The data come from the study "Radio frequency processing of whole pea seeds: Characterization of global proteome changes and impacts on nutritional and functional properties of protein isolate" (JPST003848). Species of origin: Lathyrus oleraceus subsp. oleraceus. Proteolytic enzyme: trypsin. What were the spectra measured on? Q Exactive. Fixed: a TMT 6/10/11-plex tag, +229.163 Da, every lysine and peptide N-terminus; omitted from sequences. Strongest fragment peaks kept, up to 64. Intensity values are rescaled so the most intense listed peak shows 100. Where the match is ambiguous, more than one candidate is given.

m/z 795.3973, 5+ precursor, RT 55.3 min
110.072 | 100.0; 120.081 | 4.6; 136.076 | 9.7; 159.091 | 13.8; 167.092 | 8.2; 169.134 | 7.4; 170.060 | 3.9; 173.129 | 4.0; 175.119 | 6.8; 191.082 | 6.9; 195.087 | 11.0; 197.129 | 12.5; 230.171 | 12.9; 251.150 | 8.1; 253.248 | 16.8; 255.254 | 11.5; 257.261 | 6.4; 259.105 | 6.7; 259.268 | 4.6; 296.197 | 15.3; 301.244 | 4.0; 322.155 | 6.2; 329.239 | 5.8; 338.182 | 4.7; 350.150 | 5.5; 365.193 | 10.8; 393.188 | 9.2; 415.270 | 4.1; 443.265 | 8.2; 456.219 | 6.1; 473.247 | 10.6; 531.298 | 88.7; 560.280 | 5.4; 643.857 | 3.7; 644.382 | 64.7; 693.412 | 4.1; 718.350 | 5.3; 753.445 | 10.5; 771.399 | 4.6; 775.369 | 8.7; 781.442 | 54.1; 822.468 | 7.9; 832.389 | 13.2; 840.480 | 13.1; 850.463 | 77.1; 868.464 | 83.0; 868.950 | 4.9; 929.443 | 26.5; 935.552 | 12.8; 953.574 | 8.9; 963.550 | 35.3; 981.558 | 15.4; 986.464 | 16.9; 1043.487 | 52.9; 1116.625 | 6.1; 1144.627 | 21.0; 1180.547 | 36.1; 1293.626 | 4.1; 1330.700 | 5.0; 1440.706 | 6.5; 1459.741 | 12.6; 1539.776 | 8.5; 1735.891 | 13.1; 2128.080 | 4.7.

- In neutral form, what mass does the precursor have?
  First m/z − 1.00728, then × 5: 3971.950 Da.

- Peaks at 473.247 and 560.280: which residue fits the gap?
  The separation is 87.033, consistent with serine (S) at residue mass 87.032.

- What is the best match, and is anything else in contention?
  1. VSDLHSIYWEQSGNPTGHPVVFLHGGPGGGTSPSNR | 99%

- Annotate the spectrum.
  110.07 is immonium H | 120.08 is immonium F | 136.08 is immonium Y | 159.09 is immonium W | 167.09 is internal GH-28 | 169.13 is internal PV-28 | 175.12 is y1 | 195.09 is internal GH | 197.13 is internal PV | 230.17 is cleaved tag | 251.15 is internal LH | 259.11 is internal SGN | 296.20 is internal PVV | 301.24 is a1 | 322.16 is internal YW-28 | 329.24 is b1 | 338.18 is internal LHS | 350.15 is internal YW | 365.19 is internal LHGG | 393.19 is internal PTGH | 443.27 is internal PVVF | 456.22 is y4-17 | 473.25 is y4 | 531.30 is b3 | 560.28 is y5 | 644.38 is b4 | 693.41 is internal PVVFLH | 718.35 is y7 | 753.45 is a5 | 775.37 is y8 | 781.44 is b5 | 832.39 is y9 | 850.46 is b6-18 | 929.44 is y10 | 963.55 is b7-18 | 981.56 is b7 | 986.46 is y11 | 1043.49 is y12 | 1116.63 is a8 | 1144.63 is b8 | 1180.55 is y13 | 1293.63 is y14 | 1330.70 is b9 | 1440.71 is y15 | 1459.74 is b10 | 1539.78 is y16 | 1735.89 is y18 | 2128.08 is y22